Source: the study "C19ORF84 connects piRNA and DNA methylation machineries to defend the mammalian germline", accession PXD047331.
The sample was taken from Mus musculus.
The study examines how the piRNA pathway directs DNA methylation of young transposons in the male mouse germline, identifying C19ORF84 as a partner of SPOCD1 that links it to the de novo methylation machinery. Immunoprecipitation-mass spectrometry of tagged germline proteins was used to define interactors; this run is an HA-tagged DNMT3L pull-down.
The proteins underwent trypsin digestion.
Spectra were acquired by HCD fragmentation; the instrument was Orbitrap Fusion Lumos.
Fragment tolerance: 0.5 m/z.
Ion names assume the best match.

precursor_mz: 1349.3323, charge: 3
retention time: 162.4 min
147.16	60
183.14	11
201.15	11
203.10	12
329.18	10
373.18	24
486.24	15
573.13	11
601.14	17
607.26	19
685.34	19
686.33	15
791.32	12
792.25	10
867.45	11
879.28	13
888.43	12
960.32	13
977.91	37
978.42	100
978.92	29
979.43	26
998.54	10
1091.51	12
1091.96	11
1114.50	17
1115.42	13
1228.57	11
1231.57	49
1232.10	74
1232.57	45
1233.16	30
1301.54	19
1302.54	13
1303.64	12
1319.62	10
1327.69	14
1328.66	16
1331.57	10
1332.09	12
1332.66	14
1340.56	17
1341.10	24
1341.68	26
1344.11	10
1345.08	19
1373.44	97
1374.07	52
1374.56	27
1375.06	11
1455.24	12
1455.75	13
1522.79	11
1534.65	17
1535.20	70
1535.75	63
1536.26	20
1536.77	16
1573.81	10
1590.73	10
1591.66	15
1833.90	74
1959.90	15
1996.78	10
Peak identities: 373.18 = y3 +PTR, 486.24 = y4 +L, 685.34 = y6 +AQ, 1228.57 = y11, 1590.73 = y15, 977.91 = y19++, 1091.51 = y21++ +PE, 1232.10 = y24++ +PPS, 1345.08 = y26++ +PE, 1373.44 = y27++ +G, 1535.20 = y30++ +PLL, 601.14 = b6, 879.28 = b8 +YD, 1301.54 = b12, 1455.75 = b14 +GP, 867.45 = y8-H2O, 960.32 = b9-H2O, 1340.56 = b13-H2O, 1302.54 = b12 13C
Ranking:
1. DADEGIYDVPLLGPEPPSPEPPVASSSTDLDTVAQLPTR [fairly confident]
PTMs: none | Molecular formula: C177H277N43O65 | Monoisotopic mass: 4044.9692 Da | Error: +1.5 ppm | Backbone bonds with an ion: 14 of 38 | Protein: Embryonal Fyn-associated substrate (Efs, Q64355) | Location: 247-285 | Precursor neutral mass: 4044.975 Da | Stretches of unproven order: D1-I6, Y7-D8, P10-L12, P16-S18, P19-E20, P21-A24, S25-T28, D29-V33, A34-Q35, P37-R39